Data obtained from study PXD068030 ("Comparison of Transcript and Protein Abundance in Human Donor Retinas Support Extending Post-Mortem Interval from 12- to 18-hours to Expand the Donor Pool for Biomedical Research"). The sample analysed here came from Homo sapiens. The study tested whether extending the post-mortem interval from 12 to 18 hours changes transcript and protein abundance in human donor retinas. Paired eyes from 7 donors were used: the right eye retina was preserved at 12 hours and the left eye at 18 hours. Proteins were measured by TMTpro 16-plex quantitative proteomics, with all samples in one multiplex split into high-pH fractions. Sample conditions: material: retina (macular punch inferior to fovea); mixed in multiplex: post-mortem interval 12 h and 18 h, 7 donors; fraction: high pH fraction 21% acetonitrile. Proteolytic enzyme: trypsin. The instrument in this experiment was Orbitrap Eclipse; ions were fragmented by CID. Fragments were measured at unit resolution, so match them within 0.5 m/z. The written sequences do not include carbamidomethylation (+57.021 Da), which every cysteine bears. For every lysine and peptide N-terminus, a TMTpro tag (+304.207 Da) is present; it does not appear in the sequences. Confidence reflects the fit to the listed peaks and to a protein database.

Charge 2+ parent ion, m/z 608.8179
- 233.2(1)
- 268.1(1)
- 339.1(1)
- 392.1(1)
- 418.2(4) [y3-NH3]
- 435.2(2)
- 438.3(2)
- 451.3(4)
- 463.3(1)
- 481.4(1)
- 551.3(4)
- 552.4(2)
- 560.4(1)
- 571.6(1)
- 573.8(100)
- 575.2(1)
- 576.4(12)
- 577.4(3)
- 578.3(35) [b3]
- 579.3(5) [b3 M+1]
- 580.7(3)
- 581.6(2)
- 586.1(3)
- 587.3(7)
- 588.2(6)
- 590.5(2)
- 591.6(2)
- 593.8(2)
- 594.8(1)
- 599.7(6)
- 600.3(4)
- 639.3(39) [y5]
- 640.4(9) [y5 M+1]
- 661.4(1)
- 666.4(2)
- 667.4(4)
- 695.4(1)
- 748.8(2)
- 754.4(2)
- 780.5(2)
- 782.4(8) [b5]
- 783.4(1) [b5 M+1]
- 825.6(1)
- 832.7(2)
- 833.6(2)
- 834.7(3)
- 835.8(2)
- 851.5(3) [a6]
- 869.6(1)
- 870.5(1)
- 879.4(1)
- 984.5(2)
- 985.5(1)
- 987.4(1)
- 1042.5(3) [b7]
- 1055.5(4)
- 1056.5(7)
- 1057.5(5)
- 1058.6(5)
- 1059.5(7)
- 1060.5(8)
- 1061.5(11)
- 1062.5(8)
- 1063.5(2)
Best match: SAN[+0.9840]GFPYR - firm
Mods: deamidation on N3
Formula: C49[13C]7H82N12[15N]2O16
Monoisotopic mass: 1215.6209 Da
Precursor mass error: +0.3 ppm
Cleavages seen: 3 of 7
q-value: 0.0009
Organism: Homo sapiens
Precursor neutral mass: 1215.621 Da